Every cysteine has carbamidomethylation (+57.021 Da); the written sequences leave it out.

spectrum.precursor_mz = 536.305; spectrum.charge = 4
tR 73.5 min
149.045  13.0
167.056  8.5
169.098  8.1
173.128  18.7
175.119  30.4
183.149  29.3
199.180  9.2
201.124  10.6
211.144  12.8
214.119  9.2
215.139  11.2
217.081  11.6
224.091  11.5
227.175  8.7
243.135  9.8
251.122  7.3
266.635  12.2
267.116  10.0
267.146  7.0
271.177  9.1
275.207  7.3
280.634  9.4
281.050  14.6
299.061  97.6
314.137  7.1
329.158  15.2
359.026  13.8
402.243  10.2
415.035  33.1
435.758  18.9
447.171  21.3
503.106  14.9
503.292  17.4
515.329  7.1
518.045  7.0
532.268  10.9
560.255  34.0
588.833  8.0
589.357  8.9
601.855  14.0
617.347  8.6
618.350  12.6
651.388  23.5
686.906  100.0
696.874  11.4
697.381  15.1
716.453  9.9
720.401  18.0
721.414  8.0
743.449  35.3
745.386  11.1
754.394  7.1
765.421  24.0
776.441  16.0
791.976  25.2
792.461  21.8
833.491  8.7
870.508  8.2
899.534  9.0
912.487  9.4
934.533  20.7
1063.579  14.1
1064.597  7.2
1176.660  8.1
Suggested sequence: HGHDLPIAVFRPSIVGASLR
Confidence: probable, 90%
Chemical formula: C97H156N30O25
Bonds covered: 9 of 19
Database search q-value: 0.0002
Precursor neutral mass: 2141.191 Da
Explained peaks: y1 at 175.119, b4^2+ at 224.091, y2-NH3 at 271.177, b5^2+ at 280.634, b3-H2O at 314.137, b6^2+ at 329.158, b4 at 447.171, y5 at 503.292, b5 at 560.255, y11^2+ at 601.855, y12^2+ at 651.388, y13^2+ at 686.906, y14^2+ at 743.449, y15^2+ at 791.976, y9 at 899.534

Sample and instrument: The enzyme used for digestion was trypsin. Instrument: Q Exactive HF-X (fragmentation by HCD).